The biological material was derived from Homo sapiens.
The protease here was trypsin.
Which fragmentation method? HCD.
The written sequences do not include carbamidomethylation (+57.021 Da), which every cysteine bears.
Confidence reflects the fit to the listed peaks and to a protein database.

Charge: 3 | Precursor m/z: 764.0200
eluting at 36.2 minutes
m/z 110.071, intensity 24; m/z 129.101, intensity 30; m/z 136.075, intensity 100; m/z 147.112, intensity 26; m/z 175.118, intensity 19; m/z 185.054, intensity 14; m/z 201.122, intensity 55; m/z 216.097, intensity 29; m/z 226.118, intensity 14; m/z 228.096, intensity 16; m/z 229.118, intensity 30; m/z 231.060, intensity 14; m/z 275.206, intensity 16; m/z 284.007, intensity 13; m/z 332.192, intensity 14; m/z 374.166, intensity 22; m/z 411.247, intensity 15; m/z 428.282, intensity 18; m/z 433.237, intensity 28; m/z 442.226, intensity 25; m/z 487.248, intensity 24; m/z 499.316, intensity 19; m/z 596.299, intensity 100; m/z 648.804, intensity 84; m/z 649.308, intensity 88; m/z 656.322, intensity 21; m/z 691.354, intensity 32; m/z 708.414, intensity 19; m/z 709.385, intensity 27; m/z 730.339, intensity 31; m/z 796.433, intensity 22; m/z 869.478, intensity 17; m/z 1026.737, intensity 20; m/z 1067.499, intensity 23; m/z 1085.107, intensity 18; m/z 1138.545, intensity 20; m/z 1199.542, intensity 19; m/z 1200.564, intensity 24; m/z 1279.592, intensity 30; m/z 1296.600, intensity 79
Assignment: SSAQLQTNYPSSDNSLYTNAK as its M+1 isotope
Confidence: 55%
Could also be: SSAQLQTN(+0.98)YPSSDNSLYTNAK, probability 20%; SSAQLQ(+0.98)TNYPSSDNSLYTNAK, probability 15%
Source protein: Protein max (MAX, P61244) | Protein positions: 107-127 | Species: Homo sapiens | Observed mass: 2289.038 Da (M+1 peak)
Marked peaks, taking the likeliest candidate:
m/z 110.071, intensity 24, id ?; m/z 129.101, intensity 30, id y1-H2O; m/z 136.075, intensity 100, id immonium Y; m/z 147.112, intensity 26, id y1; m/z 175.118, intensity 19, id ?; m/z 185.054, intensity 14, id ?; m/z 201.122, intensity 55, id y2-NH3; m/z 216.097, intensity 29, id internal-TN; m/z 226.118, intensity 14, id ?; m/z 228.096, intensity 16, id b3-H2O; m/z 229.118, intensity 30, id ?; m/z 231.060, intensity 14, id ?; m/z 275.206, intensity 16, id ?; m/z 284.007, intensity 13, id ?; m/z 332.192, intensity 14, id y3; m/z 374.166, intensity 22, id b4; m/z 411.247, intensity 15, id ?; m/z 428.282, intensity 18, id ?; m/z 433.237, intensity 28, id y4; m/z 442.226, intensity 25, id ?; m/z 487.248, intensity 24, id b5; m/z 499.316, intensity 19, id ?; m/z 596.299, intensity 100, id y5; m/z 648.804, intensity 84, id y12++; m/z 649.308, intensity 88, id y12++ M+1; m/z 656.322, intensity 21, id ?; m/z 691.354, intensity 32, id ?; m/z 708.414, intensity 19, id ?; m/z 709.385, intensity 27, id y6; m/z 730.339, intensity 31, id y13++; m/z 796.433, intensity 22, id ?; m/z 869.478, intensity 17, id ?; m/z 1026.737, intensity 20, id ?; m/z 1067.499, intensity 23, id ?; m/z 1085.107, intensity 18, id ?; m/z 1138.545, intensity 20, id ?; m/z 1199.542, intensity 19, id y11; m/z 1200.564, intensity 24, id ?; m/z 1279.592, intensity 30, id ?; m/z 1296.600, intensity 79, id y12